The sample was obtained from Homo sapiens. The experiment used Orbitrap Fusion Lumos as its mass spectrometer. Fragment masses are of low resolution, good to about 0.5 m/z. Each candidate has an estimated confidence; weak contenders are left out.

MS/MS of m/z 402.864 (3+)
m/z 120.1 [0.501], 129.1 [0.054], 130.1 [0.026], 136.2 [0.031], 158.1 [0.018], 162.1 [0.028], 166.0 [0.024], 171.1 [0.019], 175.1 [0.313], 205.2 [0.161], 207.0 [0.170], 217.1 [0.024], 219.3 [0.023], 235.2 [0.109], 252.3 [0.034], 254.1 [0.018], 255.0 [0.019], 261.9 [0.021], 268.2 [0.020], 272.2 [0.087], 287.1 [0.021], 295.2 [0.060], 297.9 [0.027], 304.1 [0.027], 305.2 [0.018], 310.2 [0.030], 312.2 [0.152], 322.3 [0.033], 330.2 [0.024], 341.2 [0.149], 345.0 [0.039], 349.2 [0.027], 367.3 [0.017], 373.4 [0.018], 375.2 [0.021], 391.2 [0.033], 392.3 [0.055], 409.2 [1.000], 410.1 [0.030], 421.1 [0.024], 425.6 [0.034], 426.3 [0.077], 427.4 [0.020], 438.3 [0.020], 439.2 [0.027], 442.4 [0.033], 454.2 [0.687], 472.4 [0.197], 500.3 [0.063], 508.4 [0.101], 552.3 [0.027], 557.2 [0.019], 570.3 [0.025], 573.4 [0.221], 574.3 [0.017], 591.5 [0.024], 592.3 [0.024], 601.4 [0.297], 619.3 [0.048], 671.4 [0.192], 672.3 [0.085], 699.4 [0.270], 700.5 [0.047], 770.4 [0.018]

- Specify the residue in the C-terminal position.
  Arginine, symbol R.

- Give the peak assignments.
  [(120.1, "imm(F)"), (129.1, "a1"), (175.1, "y1"), (205.2, "y3^2+"), (272.2, "b2"), (295.2, "y2-NH3"), (312.2, "y2"), (341.2, "b3-H3PO4"), (409.2, "y3"), (410.1, "y3 iso1"), (439.2, "b3"), (454.2, "b4-H3PO4"), (508.4, "y4"), (552.3, "b4"), (601.4, "b5-H3PO4"), (699.4, "b5"), (700.5, "b5 iso1")]

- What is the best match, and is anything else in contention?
  * RDS[+79.9663]LFVPHR (99%)

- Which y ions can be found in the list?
  y1, y2, y3 and y4.

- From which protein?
  Sodium channel protein type 3 subunit alpha (SCN3A, Q9NY46), residues 608 to 616; number of other genes with the same peptide: 1.

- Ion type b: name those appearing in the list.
  b2, b3, b4 and b5.